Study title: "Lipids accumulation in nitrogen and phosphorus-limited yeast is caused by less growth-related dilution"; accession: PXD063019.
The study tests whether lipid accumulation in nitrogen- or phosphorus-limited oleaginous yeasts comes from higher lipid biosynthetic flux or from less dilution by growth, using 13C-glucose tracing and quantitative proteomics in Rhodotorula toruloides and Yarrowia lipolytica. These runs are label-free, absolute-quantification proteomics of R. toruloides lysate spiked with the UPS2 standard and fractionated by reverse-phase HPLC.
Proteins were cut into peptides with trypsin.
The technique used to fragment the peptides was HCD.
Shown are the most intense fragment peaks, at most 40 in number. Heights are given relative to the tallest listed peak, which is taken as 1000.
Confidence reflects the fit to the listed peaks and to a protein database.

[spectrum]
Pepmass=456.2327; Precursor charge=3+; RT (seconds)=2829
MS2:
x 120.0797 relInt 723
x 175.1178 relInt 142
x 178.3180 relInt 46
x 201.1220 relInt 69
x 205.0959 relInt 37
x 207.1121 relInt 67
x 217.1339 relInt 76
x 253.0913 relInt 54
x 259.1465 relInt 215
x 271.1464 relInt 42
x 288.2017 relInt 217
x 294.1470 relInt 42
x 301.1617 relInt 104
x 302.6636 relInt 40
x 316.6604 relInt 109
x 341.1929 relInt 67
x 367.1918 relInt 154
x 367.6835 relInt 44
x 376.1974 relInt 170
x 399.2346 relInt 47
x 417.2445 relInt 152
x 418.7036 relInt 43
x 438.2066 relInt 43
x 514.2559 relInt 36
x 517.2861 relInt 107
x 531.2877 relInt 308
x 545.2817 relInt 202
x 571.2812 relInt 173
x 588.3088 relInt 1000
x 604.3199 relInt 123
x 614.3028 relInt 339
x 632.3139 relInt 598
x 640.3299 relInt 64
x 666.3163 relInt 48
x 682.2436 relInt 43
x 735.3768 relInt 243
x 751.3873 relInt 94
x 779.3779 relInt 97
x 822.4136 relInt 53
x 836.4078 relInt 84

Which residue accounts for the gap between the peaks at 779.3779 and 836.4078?
That is a gap of 57.0299, so it matches glycine (G) (residue mass 57.0215).

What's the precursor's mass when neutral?
Taking the proton mass 1.00728 off the m/z and then multiplying by 3 gives 1365.676 Da.

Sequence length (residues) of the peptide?
The peptide has 12 residues.

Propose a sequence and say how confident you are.
SGRPFSFGNELR
Confidence in the match: almost certain
Not ruled out: none found

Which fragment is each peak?
y1+ (175.1178); y2+ (288.2017); y3+ (417.2445); y4+ (531.2877); y5+ (588.3088); y6+ (735.3768); y7+ (822.4136); y11++ (640.3299); b3+ (301.1617); b5+ (545.2817); b6+ (632.3139); b6++ (316.6604); b7+ (779.3779); b8+ (836.4078); b8++ (418.7036); y3-H2O+ (399.2346); y4-NH3+ (514.2559); y5-NH3+ (571.2812); b6-H2O+ (614.3028); a5+ (517.2861); a6+ (604.3199); a7+ (751.3873); internal FG (205.0959); imm F (120.0797)

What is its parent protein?
Alpha-1,3/1,6-mannosyltransferase ALG2 (AAT19DRAFT_10095, A0A2S9ZZR1, Rhodotorula toruloides), residues 222 to 233; it is shared, with other genes numbering 1.

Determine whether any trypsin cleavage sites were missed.
None.

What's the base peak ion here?
The m/z 588.3088 peak is y5+, meaning the last 5 residues (GNELR), charge 1+.